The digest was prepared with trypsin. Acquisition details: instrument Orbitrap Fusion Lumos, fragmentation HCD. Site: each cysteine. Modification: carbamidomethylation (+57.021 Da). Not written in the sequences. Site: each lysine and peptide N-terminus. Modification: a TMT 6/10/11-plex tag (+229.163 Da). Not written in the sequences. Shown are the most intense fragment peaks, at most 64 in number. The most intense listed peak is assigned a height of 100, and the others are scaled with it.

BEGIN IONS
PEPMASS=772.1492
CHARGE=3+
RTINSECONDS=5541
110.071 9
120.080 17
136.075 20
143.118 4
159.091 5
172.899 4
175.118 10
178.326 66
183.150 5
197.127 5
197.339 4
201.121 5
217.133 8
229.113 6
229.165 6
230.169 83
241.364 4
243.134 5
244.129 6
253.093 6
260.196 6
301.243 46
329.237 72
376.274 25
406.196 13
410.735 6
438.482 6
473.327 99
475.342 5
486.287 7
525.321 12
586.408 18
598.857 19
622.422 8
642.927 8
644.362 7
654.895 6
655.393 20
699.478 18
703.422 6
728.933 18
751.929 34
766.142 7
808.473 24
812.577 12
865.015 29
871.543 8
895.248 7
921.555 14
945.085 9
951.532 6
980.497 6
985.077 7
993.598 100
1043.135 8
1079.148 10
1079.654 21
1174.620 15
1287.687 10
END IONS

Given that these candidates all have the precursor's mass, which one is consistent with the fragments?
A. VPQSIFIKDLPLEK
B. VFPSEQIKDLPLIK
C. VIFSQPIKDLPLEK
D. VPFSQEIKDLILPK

D
Matched b and y ion counts: 4 for A, 9 for B, 3 for C and 14 for D.

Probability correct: 99%
Marked peaks: 120.080 imm(F), 230.169 intact tag, 243.134 internal-EI, 301.243 a1, 329.237 b1, 376.274 y1, 473.327 y2, 586.408 y3, 642.927 y7^2, 699.478 y8^2, 751.929 b9^2, 766.142 prec-H2O^3, 808.473 b10^2, 812.577 y5, 865.015 b11^2, 871.543 y11^2, 921.555 b12^2, 945.085 y12^2, 985.077 y13-NH3^2, 993.598 y13^2